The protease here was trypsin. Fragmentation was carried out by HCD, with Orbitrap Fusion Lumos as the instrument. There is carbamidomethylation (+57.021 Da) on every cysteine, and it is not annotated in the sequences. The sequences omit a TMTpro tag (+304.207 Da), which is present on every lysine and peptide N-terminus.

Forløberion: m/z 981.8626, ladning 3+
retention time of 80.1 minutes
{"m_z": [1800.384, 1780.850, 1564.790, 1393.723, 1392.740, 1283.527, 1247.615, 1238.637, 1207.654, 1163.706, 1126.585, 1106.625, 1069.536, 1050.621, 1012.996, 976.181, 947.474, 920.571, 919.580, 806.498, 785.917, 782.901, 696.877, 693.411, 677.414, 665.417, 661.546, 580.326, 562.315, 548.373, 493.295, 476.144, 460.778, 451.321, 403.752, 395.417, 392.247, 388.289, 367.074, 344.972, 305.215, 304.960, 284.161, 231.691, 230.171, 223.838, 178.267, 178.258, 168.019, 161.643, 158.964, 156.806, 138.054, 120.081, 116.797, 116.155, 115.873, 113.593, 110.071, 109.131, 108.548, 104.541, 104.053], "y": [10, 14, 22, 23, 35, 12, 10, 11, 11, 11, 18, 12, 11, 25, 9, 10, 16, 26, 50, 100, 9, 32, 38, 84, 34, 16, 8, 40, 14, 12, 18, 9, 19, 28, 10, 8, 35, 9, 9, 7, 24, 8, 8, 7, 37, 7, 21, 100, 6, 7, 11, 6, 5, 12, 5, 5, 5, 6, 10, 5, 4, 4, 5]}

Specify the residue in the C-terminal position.
K = lysine.

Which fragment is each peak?
M immonium = 104.053, tag ion = 305.215, b1 = 392.247, y1 = 451.321, y5^2+ = 460.778, b2 = 493.295, b3-18 = 562.315, b3 = 580.326, a4 = 665.417, y3 = 677.414, b4 = 693.411, y10^2+ = 696.877, y12^2+ = 782.901, b5 = 806.498, b6 = 919.580, y15^2+ = 947.474, precursor-17^3+ = 976.181, y16^2+ = 1012.996, b7 = 1050.621, y17^2+ = 1069.536, y7 = 1106.625, b8 = 1163.706, y8 = 1207.654, y10 = 1392.740, y12 = 1564.790, y14 = 1780.850

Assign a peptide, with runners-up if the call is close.
STSIIIMLTDGDANTGESRPEK - very strong

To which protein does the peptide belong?
Inter-alpha-trypsin inhibitor heavy chain H3 (Itih3, Q61704), residues 386 to 407.

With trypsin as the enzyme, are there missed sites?
No, none.

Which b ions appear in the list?
b1, b2, b3, b4, b5, b6, b7 and b8.

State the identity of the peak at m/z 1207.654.
For m/z 1207.654, the assignment is y8: the last 8 residues (TGESRPEK), charge 1+.